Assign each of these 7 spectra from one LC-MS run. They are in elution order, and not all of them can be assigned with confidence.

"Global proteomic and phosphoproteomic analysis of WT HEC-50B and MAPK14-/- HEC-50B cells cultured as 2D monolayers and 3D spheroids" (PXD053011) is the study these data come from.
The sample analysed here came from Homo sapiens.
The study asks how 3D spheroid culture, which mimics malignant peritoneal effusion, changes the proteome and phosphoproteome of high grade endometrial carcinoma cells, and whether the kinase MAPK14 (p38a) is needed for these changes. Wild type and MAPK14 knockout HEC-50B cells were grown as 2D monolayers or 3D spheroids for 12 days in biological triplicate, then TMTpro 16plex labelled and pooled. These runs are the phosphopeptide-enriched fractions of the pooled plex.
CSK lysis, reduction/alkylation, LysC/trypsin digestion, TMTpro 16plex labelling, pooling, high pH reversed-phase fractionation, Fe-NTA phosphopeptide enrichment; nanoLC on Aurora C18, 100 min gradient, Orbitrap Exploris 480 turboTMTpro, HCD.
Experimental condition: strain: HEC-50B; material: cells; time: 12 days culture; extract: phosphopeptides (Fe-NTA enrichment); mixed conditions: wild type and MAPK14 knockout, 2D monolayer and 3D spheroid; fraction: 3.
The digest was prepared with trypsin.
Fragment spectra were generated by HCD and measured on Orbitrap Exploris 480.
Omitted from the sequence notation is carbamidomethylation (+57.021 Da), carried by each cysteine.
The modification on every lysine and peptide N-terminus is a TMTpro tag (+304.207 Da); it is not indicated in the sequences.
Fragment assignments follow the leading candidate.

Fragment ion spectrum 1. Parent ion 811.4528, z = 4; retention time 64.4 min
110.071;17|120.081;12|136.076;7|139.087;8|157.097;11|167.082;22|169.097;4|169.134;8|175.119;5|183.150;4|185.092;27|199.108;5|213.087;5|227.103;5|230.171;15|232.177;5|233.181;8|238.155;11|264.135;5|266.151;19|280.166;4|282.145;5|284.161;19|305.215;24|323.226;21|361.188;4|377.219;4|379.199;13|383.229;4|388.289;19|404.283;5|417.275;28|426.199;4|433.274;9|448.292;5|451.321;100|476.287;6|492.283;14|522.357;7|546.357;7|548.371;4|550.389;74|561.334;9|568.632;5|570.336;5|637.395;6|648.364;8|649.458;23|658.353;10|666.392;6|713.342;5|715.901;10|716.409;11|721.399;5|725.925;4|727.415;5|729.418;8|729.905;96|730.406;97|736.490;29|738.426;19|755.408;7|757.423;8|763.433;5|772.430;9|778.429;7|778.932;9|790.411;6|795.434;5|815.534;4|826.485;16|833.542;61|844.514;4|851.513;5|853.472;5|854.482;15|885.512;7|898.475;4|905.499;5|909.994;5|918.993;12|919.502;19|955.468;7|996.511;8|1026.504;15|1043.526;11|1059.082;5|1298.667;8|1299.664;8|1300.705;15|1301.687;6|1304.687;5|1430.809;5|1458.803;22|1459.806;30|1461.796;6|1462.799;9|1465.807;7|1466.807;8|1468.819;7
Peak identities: 451.321 (y1) | 550.389 (y2) | 649.458 (y3) | 736.490 (y4) | 833.542 (y5) | 417.275 (y5++) | 433.274 (b1) | 561.334 (b2) | 648.364 (b3) | 795.434 (b4) | 955.468 (b5) | 1026.504 (b6) | 1458.803 (b7) | 729.905 (b7++) | 778.429 (b8++) | 815.534 (y5-H2O) | 721.399 (b7-NH3++) | 909.994 (b11-H3PO4++) | 1430.809 (a7) | 157.097 (int SP-CO) | 167.082 (int SP-H2O) | 185.092 (int SP) | 266.151 (int SPV-H2O) | 284.161 (int SPV) | 383.229 (int VPSV) | 120.081 (imm F) | 305.215 (tag ion) | 730.406 (b7++ iso1) | 778.932 (b8++ iso1) | 1459.806 (b7 iso1)
Putative peptide: QQSFCAKPPPS(+79.97)PLSPVPSVVK
P(correct): 65%
Also possible: QQSFCAKPPPSPLS(+79.97)PVPSVVK (35%)
Positional isomers that this scan does not fully resolve.

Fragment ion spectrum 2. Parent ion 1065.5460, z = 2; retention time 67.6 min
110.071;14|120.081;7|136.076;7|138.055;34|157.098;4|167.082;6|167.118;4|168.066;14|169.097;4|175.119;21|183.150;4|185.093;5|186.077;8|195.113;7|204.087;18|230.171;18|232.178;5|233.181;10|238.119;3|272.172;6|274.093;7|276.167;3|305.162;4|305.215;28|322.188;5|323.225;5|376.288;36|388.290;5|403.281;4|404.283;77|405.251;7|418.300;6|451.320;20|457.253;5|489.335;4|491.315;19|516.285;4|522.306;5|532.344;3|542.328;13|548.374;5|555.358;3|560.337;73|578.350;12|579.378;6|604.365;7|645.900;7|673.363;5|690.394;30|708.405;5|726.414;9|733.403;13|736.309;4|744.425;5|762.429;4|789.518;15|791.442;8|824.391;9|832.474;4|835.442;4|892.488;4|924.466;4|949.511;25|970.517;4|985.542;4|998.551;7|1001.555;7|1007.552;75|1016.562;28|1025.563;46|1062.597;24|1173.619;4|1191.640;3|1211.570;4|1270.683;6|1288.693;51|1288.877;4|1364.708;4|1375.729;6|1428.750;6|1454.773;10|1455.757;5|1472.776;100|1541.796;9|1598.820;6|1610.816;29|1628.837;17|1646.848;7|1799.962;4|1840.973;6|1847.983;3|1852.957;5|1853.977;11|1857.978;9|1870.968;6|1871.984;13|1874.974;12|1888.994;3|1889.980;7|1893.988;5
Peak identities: 175.119 (y1) | 322.188 (y2) | 522.306 (y4) | 690.394 (y6) | 791.442 (y7) | 892.488 (y8) | 949.511 (y9) | 1062.597 (y10) | 1191.640 (y11) | 1288.693 (y12) | 1375.729 (y13) | 1472.776 (y14) | 404.283 (b1) | 491.315 (b2) | 305.162 (y2-NH3) | 673.363 (y6-NH3) | 1173.619 (y11-H2O) | 1270.683 (y12-H2O) | 1454.773 (y14-H2O) | 1455.757 (y14-NH3) | 1541.796 (y15-H3PO4) | 1628.837 (y16-H3PO4) | 560.337 (b3-H3PO4) | 744.425 (b5-H3PO4) | 824.391 (b5-H2O) | 970.517 (b7-H3PO4) | 1857.978 (b16-H3PO4) | 376.288 (a1) | 1016.562 (precursor-H3PO4++) | 157.098 (int PS-CO) | 167.082 (int PS-H2O) | 169.097 (int PA) | 185.093 (int PS) | 516.285 (int PASIF) | 120.081 (imm F) | 305.215 (tag ion)
Putative peptide: VSS(+79.97)PSPELGTTPASIFR
P(correct): 99%
Modified residues: phosphorylation on S3 | Error: +2.1 ppm | Bonds covered: 14 of 16

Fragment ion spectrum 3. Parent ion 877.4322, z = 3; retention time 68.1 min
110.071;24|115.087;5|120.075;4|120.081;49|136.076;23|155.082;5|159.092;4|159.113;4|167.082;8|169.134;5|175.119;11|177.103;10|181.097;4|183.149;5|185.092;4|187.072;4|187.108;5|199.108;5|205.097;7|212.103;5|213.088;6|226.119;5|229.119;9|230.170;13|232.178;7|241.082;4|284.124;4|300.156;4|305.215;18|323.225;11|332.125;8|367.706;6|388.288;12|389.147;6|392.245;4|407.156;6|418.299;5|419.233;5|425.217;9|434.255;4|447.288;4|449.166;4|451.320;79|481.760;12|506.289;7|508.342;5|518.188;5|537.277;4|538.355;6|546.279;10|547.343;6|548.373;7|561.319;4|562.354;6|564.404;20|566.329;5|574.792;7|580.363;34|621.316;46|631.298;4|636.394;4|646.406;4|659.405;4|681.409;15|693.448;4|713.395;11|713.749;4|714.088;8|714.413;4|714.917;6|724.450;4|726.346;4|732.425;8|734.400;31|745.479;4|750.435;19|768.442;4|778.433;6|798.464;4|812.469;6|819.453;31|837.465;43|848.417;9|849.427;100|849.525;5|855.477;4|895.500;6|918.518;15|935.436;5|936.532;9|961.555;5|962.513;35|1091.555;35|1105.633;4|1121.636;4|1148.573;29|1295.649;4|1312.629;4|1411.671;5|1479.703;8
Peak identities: 451.320 (y1) | 580.363 (y2) | 681.409 (y3) | 848.417 (y4) | 935.436 (y5) | 392.245 (b1) | 506.289 (b2) | 621.316 (b3) | 734.400 (b4) | 849.427 (b5) | 962.513 (b6) | 1091.555 (b7) | 1148.573 (b8) | 1295.649 (b9) | 562.354 (y2-H2O) | 750.435 (y4-H3PO4) | 837.465 (y5-H3PO4) | 419.233 (y5-H3PO4++) | 936.532 (y6-H3PO4) | 1479.703 (b11-H2O) | 159.113 (int SV-CO) | 177.103 (int GF-CO) | 187.072 (int EG) | 187.108 (int SV) | 205.097 (int GF) | 229.119 (int DI) | 300.156 (int LEG) | 407.156 (int GFDS) | 449.166 (int EGFD) | 120.081 (imm F) | 305.215 (tag ion)
Putative peptide: SNDIDLEGFDSVVSS(+79.97)TEK
P(correct): 70%
Also possible: SNDIDLEGFDSVVS(+79.97)STEK (25%)
Positional isomers that this scan does not fully resolve.

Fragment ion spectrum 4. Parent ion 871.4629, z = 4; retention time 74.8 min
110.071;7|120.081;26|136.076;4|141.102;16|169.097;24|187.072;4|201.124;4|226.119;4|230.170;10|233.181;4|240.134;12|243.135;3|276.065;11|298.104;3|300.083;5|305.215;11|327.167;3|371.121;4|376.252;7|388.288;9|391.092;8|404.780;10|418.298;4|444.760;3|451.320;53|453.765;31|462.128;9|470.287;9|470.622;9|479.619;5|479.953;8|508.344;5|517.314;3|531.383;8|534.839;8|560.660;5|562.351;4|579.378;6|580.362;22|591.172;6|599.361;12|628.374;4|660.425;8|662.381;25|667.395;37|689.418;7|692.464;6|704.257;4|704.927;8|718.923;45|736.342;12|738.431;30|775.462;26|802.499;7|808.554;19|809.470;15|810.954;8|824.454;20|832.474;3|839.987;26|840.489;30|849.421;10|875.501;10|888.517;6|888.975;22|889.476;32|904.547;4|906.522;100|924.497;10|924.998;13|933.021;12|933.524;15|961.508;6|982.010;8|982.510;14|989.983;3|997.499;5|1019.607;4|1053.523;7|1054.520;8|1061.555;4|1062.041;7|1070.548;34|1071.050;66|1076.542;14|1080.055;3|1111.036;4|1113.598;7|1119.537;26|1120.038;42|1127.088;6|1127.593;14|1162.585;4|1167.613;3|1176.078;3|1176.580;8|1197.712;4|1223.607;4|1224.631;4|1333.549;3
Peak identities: 451.320 (y1) | 580.362 (y2) | 667.395 (y3) | 738.431 (y4) | 809.470 (y5) | 906.522 (y6) | 453.765 (y6++) | 1019.607 (y7) | 376.252 (b1) | 808.554 (b2) | 404.780 (b2++) | 534.839 (b4++) | 1197.712 (b5) | 599.361 (b5++) | 824.454 (b9++) | 888.975 (b10++) | 924.497 (b11++) | 982.010 (b12++) | 1119.537 (b14++) | 1176.078 (b15++) | 562.351 (y2-H2O) | 888.517 (y6-H2O) | 444.760 (y6-H2O++) | 662.381 (b7-H3PO4++) | 718.923 (b8-H3PO4++) | 775.462 (b9-H3PO4++) | 839.987 (b10-H3PO4++) | 875.501 (b11-H3PO4++) | 933.021 (b12-H3PO4++) | 1070.548 (b14-H3PO4++) | 1127.088 (b15-H3PO4++) | 1223.607 (b16-H2O++) | 141.102 (int PA-CO) | 169.097 (int PA) | 187.072 (int EG) | 240.134 (int PAA) | 243.135 (int LE) | 276.065 (int DC) | 327.167 (int PAAS) | 391.092 (int DCD) | 462.128 (int ADCD) | 136.076 (imm Y) | 305.215 (tag ion) | 840.489 (b10-H3PO4++ iso1) | 889.476 (b10++ iso1) | 924.998 (b11++ iso1) | 933.524 (b12-H3PO4++ iso1) | 982.510 (b12++ iso1) | 1071.050 (b14-H3PO4++ iso1) | 1120.038 (b14++ iso1) | 1127.593 (b15-H3PO4++ iso1) | 1176.580 (b15++ iso1)
Putative peptide: AKPYEGS(+79.97)ILEADCDILIPAASEK
P(correct): 99%
Modified residues: phosphorylation on S7 | Error: -0.4 ppm | Bonds covered: 17 of 22 | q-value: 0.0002

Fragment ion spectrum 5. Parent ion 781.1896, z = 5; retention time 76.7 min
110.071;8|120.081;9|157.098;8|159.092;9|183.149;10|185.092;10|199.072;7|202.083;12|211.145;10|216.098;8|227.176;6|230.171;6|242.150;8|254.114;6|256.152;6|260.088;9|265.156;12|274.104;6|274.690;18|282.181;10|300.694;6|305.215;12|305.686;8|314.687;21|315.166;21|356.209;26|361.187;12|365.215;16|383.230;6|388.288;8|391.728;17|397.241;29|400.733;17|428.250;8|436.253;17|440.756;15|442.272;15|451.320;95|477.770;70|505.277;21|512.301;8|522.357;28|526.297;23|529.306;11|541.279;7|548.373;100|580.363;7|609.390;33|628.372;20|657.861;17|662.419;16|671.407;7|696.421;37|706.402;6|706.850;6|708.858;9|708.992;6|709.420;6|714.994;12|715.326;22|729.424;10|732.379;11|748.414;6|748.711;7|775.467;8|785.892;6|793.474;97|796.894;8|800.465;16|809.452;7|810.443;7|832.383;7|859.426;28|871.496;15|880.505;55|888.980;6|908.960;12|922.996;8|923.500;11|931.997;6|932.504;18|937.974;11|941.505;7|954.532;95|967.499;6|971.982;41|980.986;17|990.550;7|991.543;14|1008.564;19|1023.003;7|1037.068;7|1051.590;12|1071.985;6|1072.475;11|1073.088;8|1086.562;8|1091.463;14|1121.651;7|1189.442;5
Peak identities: 451.320 (y1) | 522.357 (y2) | 609.390 (y3) | 696.421 (y4) | 793.474 (y5) | 397.241 (y5++) | 880.505 (y6) | 440.756 (y6++) | 1008.564 (y7) | 1121.651 (y8) | 442.272 (b1) | 529.306 (b2) | 265.156 (b2++) | 628.372 (b3) | 314.687 (b3++) | 729.424 (b4) | 365.215 (b4++) | 800.465 (b5) | 400.733 (b5++) | 871.496 (b6) | 436.253 (b6++) | 775.467 (y5-H2O) | 990.550 (y7-H2O) | 991.543 (y7-NH3) | 256.152 (b2-H2O++) | 305.686 (b3-H2O++) | 356.209 (b4-H2O++) | 391.728 (b5-H2O++) | 954.532 (b7-H3PO4) | 477.770 (b7-H3PO4++) | 1051.590 (b8-H3PO4) | 526.297 (b8-H3PO4++) | 706.850 (b11-H3PO4++) | 1071.985 (b19-H3PO4++) | 157.098 (int SP-CO) | 185.092 (int SP) | 202.083 (int SN) | 216.098 (int QS) | 227.176 (int LL) | 242.150 (int LQ) | 260.088 (int SGD) | 274.104 (int SGE) | 315.166 (int LSN) | 428.250 (int LLSN) | 110.071 (imm H) | 305.215 (tag ion)
Putative peptide: HSVTAAT(+79.97)PPPS(+79.97)PTSGESGDLLSNLLQSPSSAK
P(correct): 95%
Modified residues: phosphorylation on T7 and phosphorylation on S11 | Error: +1.8 ppm | Bonds covered: 14 of 31 | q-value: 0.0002

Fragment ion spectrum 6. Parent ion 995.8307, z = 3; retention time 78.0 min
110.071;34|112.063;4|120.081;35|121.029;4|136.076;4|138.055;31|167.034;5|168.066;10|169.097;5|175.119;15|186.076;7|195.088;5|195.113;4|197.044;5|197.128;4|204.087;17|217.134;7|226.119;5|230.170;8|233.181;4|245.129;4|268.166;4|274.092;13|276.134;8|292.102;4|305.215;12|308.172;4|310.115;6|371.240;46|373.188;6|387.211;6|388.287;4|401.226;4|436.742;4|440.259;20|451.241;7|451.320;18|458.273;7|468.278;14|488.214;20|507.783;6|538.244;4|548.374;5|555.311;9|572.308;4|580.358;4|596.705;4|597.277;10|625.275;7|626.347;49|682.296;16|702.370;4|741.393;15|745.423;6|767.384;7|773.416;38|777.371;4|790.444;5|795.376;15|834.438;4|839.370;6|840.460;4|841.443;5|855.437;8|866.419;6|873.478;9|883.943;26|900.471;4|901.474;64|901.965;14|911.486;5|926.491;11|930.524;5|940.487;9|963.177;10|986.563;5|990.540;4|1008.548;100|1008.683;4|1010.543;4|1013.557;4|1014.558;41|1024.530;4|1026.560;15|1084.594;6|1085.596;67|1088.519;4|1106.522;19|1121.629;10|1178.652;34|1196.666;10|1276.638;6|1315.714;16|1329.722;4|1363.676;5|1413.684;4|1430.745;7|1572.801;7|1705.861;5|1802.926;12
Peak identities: 175.119 (y1) | 371.240 (y3) | 538.244 (y4) | 839.370 (y7) | 1106.522 (y10) | 1276.638 (y12) | 1413.684 (y13) | 468.278 (b1) | 555.311 (b2) | 626.347 (b3) | 773.416 (b4) | 901.474 (b5) | 1014.558 (b6) | 1085.596 (b7) | 1329.722 (b9) | 1572.801 (b11) | 855.437 (b12++) | 883.943 (b13++) | 940.487 (b14++) | 1024.530 (b16++) | 440.259 (y4-H3PO4) | 741.393 (y7-H3PO4) | 840.460 (y8-H3PO4) | 1008.548 (y10-H3PO4) | 1088.519 (y10-H2O) | 1121.629 (y11-H3PO4) | 1178.652 (y12-H3PO4) | 1315.714 (y13-H3PO4) | 1430.745 (y14-H3PO4) | 1705.861 (y16-H3PO4) | 1802.926 (y17-H3PO4) | 901.965 (y17-H3PO4++) | 745.423 (a4) | 873.478 (a5) | 986.563 (a6) | 963.177 (precursor-H3PO4+++) | 169.097 (int AP) | 195.088 (int HG) | 197.128 (int PV) | 217.134 (int PF-CO) | 245.129 (int PF) | 268.166 (int GLP) | 276.134 (int FQ) | 308.172 (int HGL) | 310.115 (int DHG) | 373.188 (int PFQ) | 488.214 (int PFQD) | 625.275 (int PFQDH) | 682.296 (int PFQDHG) | 110.071 (imm H) | 120.081 (imm F) | 136.076 (imm Y) | 305.215 (tag ion)
Putative peptide: YSAFQLAPFQDHGLPAVSVDS(+79.97)PVR
P(correct): 90%
Also possible: YSAFQLAPFQDHGLPAVS(+79.97)VDSPVR (5%)
Positional isomers that this scan does not fully resolve.
Modified residues: phosphorylation on S21 | Error: -1.9 ppm | Bonds covered: 17 of 23

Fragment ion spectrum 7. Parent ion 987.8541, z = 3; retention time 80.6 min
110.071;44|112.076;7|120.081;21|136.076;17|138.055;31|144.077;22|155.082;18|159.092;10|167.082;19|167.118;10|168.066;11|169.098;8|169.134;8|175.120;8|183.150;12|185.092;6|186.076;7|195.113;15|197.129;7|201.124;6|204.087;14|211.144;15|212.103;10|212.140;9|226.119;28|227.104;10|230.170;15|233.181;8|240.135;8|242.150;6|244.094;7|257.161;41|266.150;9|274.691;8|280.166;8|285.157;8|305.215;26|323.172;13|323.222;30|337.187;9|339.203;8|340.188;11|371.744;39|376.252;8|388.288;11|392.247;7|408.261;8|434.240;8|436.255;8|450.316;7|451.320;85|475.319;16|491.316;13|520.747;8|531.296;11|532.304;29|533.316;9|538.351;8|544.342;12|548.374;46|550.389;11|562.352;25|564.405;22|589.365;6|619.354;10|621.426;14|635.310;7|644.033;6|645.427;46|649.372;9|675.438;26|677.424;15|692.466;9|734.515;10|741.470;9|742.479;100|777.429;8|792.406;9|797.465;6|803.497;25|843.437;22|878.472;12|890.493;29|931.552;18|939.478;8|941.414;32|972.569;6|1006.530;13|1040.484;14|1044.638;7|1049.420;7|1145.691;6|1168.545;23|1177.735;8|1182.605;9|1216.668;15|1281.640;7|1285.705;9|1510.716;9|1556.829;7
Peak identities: 175.120 (y1) | 619.354 (y5) | 777.429 (y7) | 878.472 (y8) | 1006.530 (y9) | 1216.668 (y11) | 376.252 (b1) | 475.319 (b2) | 562.352 (b3) | 675.438 (b4) | 803.497 (b5) | 931.552 (b6) | 1044.638 (b7) | 1145.691 (b8) | 337.187 (y6-NH3++) | 1285.705 (y12-H3PO4) | 544.342 (b3-H2O) | 120.081 (imm F) | 136.076 (imm Y) | 305.215 (tag ion)
Putative peptide: AVSLQQLTYGNVS(+79.97)PIQTSASPLFR
P(correct): 80%
Also possible: AVSLQQLTY(+79.97)GNVSPIQTSASPLFR (15%)
Positional isomers that this scan does not fully resolve.